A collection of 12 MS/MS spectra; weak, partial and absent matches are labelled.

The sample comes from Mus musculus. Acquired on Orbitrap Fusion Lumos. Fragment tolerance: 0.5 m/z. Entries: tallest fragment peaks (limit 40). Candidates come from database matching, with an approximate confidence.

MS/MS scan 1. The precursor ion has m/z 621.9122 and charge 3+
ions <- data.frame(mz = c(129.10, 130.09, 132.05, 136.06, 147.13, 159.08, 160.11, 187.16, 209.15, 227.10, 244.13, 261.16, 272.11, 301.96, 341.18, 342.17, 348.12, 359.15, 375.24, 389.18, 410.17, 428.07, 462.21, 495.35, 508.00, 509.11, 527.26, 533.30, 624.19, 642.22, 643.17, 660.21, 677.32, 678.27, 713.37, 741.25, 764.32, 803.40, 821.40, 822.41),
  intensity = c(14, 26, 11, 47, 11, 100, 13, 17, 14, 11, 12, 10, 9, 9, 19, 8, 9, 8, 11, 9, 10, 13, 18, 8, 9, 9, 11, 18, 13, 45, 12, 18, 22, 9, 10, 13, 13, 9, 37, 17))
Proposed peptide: SS(+79.97)DSWDVWGSGSASNNK [0.40]; S(+79.97)SDSWDVWGSGSASNNK [0.35]; SSDS(+79.97)WDVWGSGSASNNK [0.25]
Localization is not certain.
From protein: ADP-ribosylation factor GTPase-activating protein 1 (Arfgap1, Q9EPJ9)
Organism: Mus musculus
Observed mass: 1862.715 Da
Peak assignments (best match):
  129.10 y1-18
  130.09 y1-17
  147.13 y1
  159.08 Imm-W
  227.10 a2
  244.13 y2-17
  261.16 y2
  272.11 b3-98
  359.15 b4-98
  375.24 y3
  462.21 y4
  495.35 y10-18(2+)
  533.30 y5
  660.21 b6-98
  677.32 y7
  678.27 y7+i
  764.32 y8
  803.40 y9-18
  821.40 y9
  822.41 y9+i

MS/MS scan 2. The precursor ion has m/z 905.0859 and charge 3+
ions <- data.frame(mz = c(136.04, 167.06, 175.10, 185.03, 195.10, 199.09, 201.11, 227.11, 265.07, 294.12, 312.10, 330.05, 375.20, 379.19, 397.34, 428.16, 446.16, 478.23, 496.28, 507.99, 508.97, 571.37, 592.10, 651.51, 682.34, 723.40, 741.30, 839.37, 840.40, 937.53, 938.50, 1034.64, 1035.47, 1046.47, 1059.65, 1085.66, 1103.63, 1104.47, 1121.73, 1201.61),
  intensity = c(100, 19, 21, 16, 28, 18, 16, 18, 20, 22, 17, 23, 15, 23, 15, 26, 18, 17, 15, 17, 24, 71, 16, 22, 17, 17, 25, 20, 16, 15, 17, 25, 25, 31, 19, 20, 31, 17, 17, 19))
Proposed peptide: no reliable match
Observed mass: 2712.236 Da

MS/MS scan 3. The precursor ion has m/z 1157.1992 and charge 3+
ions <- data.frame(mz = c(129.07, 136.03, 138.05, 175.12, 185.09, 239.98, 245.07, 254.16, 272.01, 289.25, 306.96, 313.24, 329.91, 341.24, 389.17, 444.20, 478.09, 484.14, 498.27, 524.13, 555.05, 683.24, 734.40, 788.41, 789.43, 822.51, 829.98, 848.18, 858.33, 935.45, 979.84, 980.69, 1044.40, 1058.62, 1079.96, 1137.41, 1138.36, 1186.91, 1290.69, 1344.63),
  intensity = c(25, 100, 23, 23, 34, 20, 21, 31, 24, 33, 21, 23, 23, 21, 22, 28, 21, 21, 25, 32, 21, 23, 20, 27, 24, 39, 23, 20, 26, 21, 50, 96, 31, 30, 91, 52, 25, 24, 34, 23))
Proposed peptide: unassigned
Observed mass: 3468.576 Da

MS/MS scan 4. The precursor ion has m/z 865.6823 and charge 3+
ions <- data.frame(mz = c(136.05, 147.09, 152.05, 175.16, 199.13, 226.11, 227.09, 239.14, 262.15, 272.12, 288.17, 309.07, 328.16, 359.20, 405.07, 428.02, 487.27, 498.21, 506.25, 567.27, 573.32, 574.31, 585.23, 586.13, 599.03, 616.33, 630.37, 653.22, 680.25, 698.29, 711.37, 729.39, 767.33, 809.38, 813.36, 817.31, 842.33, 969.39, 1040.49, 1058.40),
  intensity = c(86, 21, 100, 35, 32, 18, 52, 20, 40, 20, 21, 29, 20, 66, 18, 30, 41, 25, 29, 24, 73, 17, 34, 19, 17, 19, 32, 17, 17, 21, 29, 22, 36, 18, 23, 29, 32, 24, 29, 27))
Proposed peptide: unknown
Observed mass: 2594.025 Da

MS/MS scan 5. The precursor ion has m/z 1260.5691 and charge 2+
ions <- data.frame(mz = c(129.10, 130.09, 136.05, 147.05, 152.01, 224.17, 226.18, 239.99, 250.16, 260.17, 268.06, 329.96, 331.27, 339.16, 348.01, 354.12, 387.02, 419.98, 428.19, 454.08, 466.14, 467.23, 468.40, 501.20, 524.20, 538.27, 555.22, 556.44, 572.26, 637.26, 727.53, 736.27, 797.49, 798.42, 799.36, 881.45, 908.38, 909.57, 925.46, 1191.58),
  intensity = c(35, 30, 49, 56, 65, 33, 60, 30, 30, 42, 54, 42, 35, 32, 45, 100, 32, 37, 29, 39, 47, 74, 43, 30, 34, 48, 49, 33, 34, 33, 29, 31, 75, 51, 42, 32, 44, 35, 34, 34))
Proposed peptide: unknown
Observed mass: 2519.124 Da

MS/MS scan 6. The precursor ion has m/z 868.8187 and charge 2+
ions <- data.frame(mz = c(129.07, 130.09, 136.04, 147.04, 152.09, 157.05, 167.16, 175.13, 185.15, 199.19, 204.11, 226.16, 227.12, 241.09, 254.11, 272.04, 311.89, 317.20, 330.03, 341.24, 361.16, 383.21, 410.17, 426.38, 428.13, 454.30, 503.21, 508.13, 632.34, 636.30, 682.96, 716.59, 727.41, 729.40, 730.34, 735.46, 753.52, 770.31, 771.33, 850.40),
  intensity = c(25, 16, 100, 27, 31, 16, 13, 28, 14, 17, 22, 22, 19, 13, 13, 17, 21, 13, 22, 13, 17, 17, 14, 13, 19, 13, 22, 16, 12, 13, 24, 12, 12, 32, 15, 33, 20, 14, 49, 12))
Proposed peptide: not identified
Observed mass: 1735.623 Da

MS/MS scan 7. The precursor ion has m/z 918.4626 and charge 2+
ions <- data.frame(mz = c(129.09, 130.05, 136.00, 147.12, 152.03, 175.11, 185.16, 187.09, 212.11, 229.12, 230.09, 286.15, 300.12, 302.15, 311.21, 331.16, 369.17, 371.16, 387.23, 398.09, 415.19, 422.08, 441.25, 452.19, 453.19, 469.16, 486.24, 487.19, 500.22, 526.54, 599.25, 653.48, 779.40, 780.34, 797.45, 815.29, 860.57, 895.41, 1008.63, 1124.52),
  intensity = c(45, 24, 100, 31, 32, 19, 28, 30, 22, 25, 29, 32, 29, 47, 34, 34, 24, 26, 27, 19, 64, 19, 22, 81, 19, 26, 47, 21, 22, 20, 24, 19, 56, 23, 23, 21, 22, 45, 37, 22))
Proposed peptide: LDGELAITKPNVSS(+79.97)PSK [0.70]; LDGELAITKPNVS(+79.97)SPSK [0.25]
Localization is not certain.
From protein: EH domain-binding protein 1 (Ehbp1, Q69ZW3)
Organism: Mus musculus
Observed mass: 1834.911 Da
Peak assignments (best match):
  129.09 y1-18
  147.12 y1
  212.11 b2-17
  229.12 b2
  286.15 b3
  331.16 y3
  387.23 a4
  415.19 b4
  500.22 a5
  599.25 b6
  797.45 y8-98
  895.41 y8
  1124.52 y10

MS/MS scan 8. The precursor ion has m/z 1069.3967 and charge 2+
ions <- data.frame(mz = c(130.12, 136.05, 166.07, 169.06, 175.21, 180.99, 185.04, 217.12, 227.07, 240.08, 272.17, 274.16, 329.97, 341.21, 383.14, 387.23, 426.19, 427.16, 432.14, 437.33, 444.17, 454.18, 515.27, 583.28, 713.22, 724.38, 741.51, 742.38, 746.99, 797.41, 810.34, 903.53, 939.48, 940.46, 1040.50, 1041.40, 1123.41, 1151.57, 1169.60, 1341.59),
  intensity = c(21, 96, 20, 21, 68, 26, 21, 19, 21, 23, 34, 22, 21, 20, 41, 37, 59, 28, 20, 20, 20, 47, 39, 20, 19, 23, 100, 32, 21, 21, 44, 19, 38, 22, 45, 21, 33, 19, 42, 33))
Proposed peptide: ESDS(+79.97)AEGDETES(+79.97)PEQLVR [0.70]; ES(+79.97)DSAEGDETES(+79.97)PEQLVR [0.25]
Localization is not certain.
From protein: DENN domain-containing protein 1A (Dennd1a, Q8K382)
Organism: Mus musculus
Observed mass: 2136.779 Da
Peak assignments (best match):
  175.21 y1
  217.12 b2
  274.16 y2
  387.23 y3
  515.27 y4
  724.38 y6-17
  741.51 y6
  742.38 y6+i
  810.34 y7-98
  939.48 y8-98
  940.46 y8-98+i
  1040.50 y9-98
  1041.40 y9-98+i
  1169.60 y10-98
  1341.59 y12-98

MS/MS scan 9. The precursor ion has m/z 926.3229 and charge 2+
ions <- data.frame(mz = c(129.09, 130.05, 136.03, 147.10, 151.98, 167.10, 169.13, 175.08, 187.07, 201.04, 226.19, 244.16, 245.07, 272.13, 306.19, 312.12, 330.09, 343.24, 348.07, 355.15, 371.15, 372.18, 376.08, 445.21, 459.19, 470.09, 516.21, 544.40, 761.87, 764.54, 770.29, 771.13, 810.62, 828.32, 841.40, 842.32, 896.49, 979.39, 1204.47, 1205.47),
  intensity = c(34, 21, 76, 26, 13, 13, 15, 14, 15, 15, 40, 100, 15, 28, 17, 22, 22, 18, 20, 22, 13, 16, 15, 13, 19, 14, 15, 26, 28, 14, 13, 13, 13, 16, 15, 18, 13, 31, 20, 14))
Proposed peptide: no peptide assigned
Observed mass: 1850.631 Da

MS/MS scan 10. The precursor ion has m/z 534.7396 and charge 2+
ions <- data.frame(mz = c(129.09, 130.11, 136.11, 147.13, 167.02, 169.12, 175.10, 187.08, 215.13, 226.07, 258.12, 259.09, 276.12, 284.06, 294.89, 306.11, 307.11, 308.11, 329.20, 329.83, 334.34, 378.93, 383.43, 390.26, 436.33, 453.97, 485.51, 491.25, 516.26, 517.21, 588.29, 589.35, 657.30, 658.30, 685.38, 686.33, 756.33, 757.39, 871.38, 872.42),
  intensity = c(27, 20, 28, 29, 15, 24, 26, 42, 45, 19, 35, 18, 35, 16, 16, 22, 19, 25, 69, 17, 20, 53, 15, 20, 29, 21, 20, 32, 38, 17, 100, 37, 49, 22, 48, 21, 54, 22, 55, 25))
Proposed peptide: VDVS(+79.97)PTSQR [0.99]
Molecular formula: C40H70N13O19P
Calculated monoisotopic mass: 1067.4649 Da
Mass error: -0.2 ppm
Intensity explained: 52%
From protein: Aconitate hydratase, mitochondrial (Aco2, Q99KI0)
Organism: Mus musculus
Observed mass: 1067.465 Da
Order taken from the database: V1-D2, V3-S4, S7-Q8
Peak assignments:
  175.10 y1
  187.08 a2
  215.13 b2
  294.89 y5(2+)
  329.20 y6-98(2+)
  390.26 y3
  436.33 y8-98(2+)
  491.25 y4
  588.29 y5
  589.35 y5+i
  657.30 y6-98
  658.30 y6-98+i
  756.33 y7-98
  757.39 y7-98+i
  871.38 y8-98
  872.42 y8-98+i

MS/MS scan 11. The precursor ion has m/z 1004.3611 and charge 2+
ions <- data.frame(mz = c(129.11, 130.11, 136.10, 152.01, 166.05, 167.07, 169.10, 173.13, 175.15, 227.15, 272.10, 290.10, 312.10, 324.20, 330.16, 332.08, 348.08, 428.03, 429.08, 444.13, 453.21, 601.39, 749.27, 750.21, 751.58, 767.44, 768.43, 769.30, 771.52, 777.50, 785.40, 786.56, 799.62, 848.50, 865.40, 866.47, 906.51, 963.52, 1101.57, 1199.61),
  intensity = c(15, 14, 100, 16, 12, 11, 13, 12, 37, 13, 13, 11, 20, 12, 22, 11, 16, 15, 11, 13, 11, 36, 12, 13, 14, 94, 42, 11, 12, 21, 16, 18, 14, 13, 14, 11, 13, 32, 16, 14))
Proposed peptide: TS(+79.97)SKES(+79.97)S(+79.97)PVPS(+79.97)PTLDR [0.25]; TSS(+79.97)KES(+79.97)S(+79.97)PVPS(+79.97)PTLDR [0.20]; T(+79.97)SSKES(+79.97)S(+79.97)PVPS(+79.97)PTLDR [0.15]; T(+79.97)SS(+79.97)KESS(+79.97)PVPS(+79.97)PTLDR [0.10]
Localization is not certain.
Observed mass: 2006.708 Da
Peak assignments (best match):
  175.15 y1
  272.10 y2-18
  290.10 y2
  601.39 y5
  767.44 y7-98
  865.40 y7
  963.52 y9-98

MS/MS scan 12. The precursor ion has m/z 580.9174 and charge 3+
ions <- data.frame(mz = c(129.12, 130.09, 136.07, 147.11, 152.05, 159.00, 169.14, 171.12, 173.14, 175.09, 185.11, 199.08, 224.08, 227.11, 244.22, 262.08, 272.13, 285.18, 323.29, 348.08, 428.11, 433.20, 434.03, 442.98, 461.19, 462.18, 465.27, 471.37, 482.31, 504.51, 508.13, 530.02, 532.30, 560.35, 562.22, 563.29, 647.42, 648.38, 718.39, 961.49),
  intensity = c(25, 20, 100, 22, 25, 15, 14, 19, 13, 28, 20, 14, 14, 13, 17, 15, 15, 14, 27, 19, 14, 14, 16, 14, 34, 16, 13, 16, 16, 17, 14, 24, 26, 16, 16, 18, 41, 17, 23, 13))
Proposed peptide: GPS(+79.97)PSPVGS(+79.97)PASVAQSR [0.60]; GPSPS(+79.97)PVGS(+79.97)PASVAQSR [0.30]; GPS(+79.97)PS(+79.97)PVGSPASVAQSR [0.10]
Localization is not certain.
From protein: AT-rich interactive domain-containing protein 1A (Arid1a, A2BH40)
Organism: Mus musculus
Observed mass: 1739.730 Da
Peak assignments (best match):
  175.09 y1
  224.08 b3-98
  262.08 y2
  442.98 y9-98(2+)
  461.19 y4
  471.37 y10-98(2+)
  560.35 y5
  647.42 y6
  648.38 y6+i
  718.39 y7